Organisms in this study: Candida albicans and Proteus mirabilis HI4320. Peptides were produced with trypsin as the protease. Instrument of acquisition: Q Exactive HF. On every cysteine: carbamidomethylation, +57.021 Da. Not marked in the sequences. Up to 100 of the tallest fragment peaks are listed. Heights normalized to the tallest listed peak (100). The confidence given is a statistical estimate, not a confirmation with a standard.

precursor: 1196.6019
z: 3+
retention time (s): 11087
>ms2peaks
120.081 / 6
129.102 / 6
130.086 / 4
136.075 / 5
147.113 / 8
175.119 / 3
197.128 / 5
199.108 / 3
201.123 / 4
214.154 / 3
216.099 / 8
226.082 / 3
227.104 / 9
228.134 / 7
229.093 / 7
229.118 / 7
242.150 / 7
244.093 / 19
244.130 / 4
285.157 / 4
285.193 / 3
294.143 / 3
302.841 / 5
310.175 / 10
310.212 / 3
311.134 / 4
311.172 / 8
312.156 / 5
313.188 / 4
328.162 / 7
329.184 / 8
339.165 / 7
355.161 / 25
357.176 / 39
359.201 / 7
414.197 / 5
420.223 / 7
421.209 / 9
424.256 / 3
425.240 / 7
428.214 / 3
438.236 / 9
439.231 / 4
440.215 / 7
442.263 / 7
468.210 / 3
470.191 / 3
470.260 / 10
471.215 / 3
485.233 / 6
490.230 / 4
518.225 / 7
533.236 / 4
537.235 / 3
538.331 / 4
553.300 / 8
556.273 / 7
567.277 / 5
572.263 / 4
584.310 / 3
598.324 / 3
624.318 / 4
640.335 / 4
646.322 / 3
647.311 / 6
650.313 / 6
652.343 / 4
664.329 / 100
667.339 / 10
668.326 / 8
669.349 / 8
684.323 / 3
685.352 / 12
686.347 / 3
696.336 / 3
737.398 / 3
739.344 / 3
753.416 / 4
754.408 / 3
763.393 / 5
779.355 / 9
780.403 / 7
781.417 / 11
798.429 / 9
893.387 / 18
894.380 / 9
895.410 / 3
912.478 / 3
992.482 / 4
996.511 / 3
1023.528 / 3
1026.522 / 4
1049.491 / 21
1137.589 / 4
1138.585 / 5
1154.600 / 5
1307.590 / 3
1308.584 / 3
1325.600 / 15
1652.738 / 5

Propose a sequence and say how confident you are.
1) LDQLNTLLDGALAAGLNEINNVEFGVNDPEQYK 0.99

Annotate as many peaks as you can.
[(147.113, "y1"), (310.175, "y2"), (438.236, "y3"), (567.277, "y4"), (664.329, "y5"), (779.355, "y6"), (1049.491, "y9"), (1325.600, "y11"), (1652.738, "y14"), (229.118, "b2"), (357.176, "b3"), (470.260, "b4"), (584.310, "b5"), (685.352, "b6"), (798.429, "b7"), (1154.600, "b11"), (129.102, "y1-H2O"), (130.086, "y1-NH3"), (420.223, "y3-H2O"), (421.209, "y3-NH3"), (646.322, "y5-H2O"), (647.311, "y5-NH3"), (1307.590, "y11-H2O"), (1308.584, "y11-NH3"), (339.165, "b3-H2O"), (667.339, "b6-H2O"), (668.326, "b6-NH3"), (781.417, "b7-NH3"), (1137.589, "b11-NH3"), (201.123, "a2"), (329.184, "a3"), (442.263, "a4"), (199.108, "int(PE-CO)"), (214.154, "int(QL-CO)"), (216.099, "int(NT)"), (227.104, "int(PE)"), (228.134, "int(LN)"), (229.093, "int(NN)"), (242.150, "int(QL)"), (244.093, "int(DQ)"), (285.157, "int(GLN)"), (313.188, "int(GALA)"), (328.162, "int(NNV)"), (355.161, "int(PEQ)"), (414.197, "int(GLNE)"), (470.191, "int(DPEQ)"), (490.230, "int(NVEF)"), (518.225, "int(PEQY)"), (120.081, "immonium F"), (136.075, "immonium Y"), (1138.585, "b11-NH3 iso1")]

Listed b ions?
b2, b3, b4, b5, b6, b7 and b11.

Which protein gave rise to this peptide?
Exported protein (PMI2036, B4F0Q4, Proteus mirabilis), residues 125 to 157.

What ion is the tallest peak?
Identity of m/z 664.329: y5 - the last 5 residues (PEQYK), charge 1+.

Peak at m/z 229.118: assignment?
The peak at m/z 229.118 is assigned to b2, which represents the first 2 residues (LD), charge 1+.